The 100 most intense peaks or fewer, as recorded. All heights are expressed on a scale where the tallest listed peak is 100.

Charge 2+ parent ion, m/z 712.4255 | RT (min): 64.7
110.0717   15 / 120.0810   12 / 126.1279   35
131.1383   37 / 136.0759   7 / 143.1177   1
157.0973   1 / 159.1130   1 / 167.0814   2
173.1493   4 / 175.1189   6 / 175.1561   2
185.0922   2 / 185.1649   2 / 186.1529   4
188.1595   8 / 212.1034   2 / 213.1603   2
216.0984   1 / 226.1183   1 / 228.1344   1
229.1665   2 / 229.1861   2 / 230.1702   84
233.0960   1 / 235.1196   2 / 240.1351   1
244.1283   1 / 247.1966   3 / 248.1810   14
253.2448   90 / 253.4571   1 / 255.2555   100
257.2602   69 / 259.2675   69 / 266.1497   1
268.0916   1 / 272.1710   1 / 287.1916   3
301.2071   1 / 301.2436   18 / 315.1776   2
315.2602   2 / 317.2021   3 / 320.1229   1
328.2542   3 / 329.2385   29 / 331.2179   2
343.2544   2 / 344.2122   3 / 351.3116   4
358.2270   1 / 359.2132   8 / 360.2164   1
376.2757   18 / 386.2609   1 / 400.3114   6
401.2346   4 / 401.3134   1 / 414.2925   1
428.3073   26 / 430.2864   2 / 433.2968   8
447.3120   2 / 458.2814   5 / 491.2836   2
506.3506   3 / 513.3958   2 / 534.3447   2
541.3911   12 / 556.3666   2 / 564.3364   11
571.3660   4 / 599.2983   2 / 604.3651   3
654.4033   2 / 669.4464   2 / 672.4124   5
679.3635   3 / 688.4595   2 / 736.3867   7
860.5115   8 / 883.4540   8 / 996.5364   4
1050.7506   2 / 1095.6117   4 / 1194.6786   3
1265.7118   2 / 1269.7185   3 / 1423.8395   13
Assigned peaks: F immonium at 120.0810, tag reporter at 126.1279, tag reporter at 131.1383, tag ion at 230.1702, a1 at 301.2436, int FGD at 320.1229, b1 at 329.2385, y1 at 376.2757, a2 at 400.3114, a2 iso1 at 401.3134, b2 at 428.3073, y2 at 433.2968, a3 at 513.3958, b3 at 541.3911, y3 at 564.3364, y4 at 679.3635, b4 at 688.4595, y5 at 736.3867, b6 at 860.5115, y6 at 883.4540, y7 at 996.5364, y8 at 1095.6117, p at 1423.8395
Best candidate: [+229.1629]-VVIFGDMGK[+229.1629]
Match confidence: 0.99
Could also be: none close
Molecular formula: C60[13C]8H112N12[15N]2O16S; Calculated mass: 1422.8311 Da; Precursor mass error: +3.8 ppm; Intensity explained: 41%; Cleavages seen: 8 of 8; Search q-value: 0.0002

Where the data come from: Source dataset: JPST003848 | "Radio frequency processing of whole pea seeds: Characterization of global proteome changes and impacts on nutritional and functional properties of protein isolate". Organism(s): Lathyrus oleraceus subsp. oleraceus. Sample details: material: seed protein isolate. The digestion used trypsin. For these measurements the instrument was Q Exactive.